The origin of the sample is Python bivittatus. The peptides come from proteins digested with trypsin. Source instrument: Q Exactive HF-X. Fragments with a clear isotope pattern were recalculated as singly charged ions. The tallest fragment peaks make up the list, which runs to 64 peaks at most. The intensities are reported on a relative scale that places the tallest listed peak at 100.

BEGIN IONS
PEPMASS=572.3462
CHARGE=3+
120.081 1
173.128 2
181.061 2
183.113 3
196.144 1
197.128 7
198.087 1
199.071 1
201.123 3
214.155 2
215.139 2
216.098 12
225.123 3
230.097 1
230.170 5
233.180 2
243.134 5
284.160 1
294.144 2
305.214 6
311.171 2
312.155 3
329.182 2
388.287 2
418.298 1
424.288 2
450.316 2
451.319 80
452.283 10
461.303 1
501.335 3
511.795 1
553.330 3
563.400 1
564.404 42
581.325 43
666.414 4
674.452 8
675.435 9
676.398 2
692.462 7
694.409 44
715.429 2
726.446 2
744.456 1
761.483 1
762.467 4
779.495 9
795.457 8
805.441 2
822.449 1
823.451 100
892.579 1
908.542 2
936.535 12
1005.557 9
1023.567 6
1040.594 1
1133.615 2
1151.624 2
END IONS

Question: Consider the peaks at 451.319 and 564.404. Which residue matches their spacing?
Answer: A difference of 113.085 is observed; it matches leucine or isoleucine (L/I), residue mass 113.084.

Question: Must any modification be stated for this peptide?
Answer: Yes, list a TMTpro tag on the N-terminus and a TMTpro tag on K9.

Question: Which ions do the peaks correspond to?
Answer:
m/z 120.081: immonium F
m/z 173.128: SL-CO internal
m/z 183.113: SL-H2O internal
m/z 201.123: SL internal
m/z 215.139: IE-CO internal
m/z 225.123: IE-H2O internal
m/z 243.134: IE internal
m/z 305.214: cleaved tag
m/z 311.171: SLQ-H2O internal
m/z 329.182: SLQ internal
m/z 451.319: y1
m/z 553.330: a2
m/z 564.404: y2
m/z 581.325: b2
m/z 666.414: a3
m/z 674.452: y3-H2O
m/z 675.435: y3-NH3
m/z 676.398: b3-H2O
m/z 692.462: y3
m/z 694.409: b3
m/z 795.457: a4
m/z 805.441: b4-H2O
m/z 823.451: b4
m/z 892.579: y5
m/z 1005.557: b6-H2O
m/z 1023.567: b6
m/z 1133.615: b7-H2O
m/z 1151.624: b7

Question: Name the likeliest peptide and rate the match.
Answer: [TMTpro]-EFIESLQLK[TMTpro]
Reliability: probable

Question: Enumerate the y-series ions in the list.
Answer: y1, y2, y3 and y5.